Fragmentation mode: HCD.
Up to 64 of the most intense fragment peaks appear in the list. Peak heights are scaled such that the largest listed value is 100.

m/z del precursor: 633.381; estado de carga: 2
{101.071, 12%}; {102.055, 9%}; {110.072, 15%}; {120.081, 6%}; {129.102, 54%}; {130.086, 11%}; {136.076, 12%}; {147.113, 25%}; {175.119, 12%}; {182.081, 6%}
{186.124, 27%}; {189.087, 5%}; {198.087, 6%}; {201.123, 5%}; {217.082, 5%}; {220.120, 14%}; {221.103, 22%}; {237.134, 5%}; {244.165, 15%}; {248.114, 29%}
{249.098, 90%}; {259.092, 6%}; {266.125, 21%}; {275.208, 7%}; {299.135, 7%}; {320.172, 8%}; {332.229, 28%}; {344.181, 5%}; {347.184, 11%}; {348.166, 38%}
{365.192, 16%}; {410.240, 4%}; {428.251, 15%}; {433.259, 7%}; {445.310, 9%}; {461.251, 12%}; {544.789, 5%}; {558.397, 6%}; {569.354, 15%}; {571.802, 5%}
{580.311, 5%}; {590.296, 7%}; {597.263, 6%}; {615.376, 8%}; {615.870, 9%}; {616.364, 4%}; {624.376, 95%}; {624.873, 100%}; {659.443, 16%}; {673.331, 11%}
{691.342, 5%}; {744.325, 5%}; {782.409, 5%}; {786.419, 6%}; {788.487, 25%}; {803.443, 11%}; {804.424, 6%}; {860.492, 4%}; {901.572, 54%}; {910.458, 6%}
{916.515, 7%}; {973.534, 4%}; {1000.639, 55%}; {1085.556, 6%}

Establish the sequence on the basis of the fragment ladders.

Precursor record: m/z 633.381 | charge 2+ | neutral mass 1264.747 Da.

y ions: C-terminus first, starting mass water plus a proton (19.018):
y1 147.113: +128.095 = K
y2 275.208: +128.095 = K
y3 332.229: +57.021 = G
y4 445.310: +113.081 = L/I
y5 558.397: +113.087 = L/I
y6 659.443: +101.046 = T
y7 788.487: +129.044 = E
y8 901.572: +113.085 = L/I
y9 1000.639: +99.067 = V
MH+ - last y ion: 265.12 = a mass that would fit H + Q

b ions read from the N-terminal end; the starting point is a proton (1.007):
b2 266.125: +265.118 = a mass that would fit H + Q
b3 365.192: +99.067 = V

Result: <gap 265.118>VLETLLGKK, incomplete where a mass is shown. L = Leu or Ile.

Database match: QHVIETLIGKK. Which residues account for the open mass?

265.118 Da is QH, whose residues add up to 265.117.
Whole peptide: calculated 1264.750 Da, measured 1264.747.

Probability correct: 0.99
Fragment ions:
147.11 → y(1)+ +K
275.21 → y(2)+ +K
332.23 → y(3)+ +G
445.31 → y(4)+ +I
558.40 → y(5)+ +L
659.44 → y(6)+ +T
788.49 → y(7)+ +E
901.57 → y(8)+ +I
1000.64 → y(9)+ +V
569.35 → y(10)++ +H
266.13 → b(2)+ +QH
365.19 → b(3)+ +V
129.10 → y(1)-H2O+
130.09 → y(1)-NH3+
248.11 → b(2)-H2O+
249.10 → b(2)-NH3+
347.18 → b(3)-H2O+
348.17 → b(3)-NH3+
461.25 → b(4)-NH3+
590.30 → b(5)-NH3+
691.34 → b(6)-NH3+
803.44 → b(7)-H2O+
804.42 → b(7)-NH3+
101.07 → a(1)+
624.38 → prec-H2O++
624.87 → prec-NH3++
186.12 → internal GK
237.13 → internal HV
344.18 → internal IET
102.06 → immonium E
110.07 → immonium H